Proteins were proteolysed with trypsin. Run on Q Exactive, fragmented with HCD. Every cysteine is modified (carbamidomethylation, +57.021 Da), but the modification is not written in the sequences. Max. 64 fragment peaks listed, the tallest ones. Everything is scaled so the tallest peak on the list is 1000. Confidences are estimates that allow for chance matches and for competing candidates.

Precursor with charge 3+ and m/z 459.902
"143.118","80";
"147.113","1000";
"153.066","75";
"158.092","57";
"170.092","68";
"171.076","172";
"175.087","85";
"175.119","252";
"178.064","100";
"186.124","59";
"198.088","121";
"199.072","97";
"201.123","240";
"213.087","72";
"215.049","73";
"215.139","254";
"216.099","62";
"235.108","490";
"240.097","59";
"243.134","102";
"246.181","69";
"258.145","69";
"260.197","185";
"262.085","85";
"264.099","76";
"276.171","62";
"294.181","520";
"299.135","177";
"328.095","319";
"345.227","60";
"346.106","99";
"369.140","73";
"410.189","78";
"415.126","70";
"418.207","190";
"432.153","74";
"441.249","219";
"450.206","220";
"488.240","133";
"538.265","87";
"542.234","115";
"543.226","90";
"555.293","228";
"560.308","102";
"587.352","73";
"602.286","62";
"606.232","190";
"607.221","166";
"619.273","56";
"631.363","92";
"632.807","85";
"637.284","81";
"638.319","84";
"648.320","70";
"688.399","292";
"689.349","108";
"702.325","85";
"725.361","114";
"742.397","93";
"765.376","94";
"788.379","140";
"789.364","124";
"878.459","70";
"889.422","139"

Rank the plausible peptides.
LEEQLKETMEK
Certainty: 0.99
Other possibilities: none

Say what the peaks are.
  147.113 y1
  215.139 a2
  243.134 b2
  258.145 y2-H2O
  619.273 y5-H2O
  632.807 y10²⁺
  637.284 y5
  689.349 parent²⁺
  765.376 y6
  878.459 y7

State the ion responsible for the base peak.
m/z 147.113 corresponds to y1, i.e. the last residue (K), charge 1+.

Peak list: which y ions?
y1, y5, y6, y7 and y10.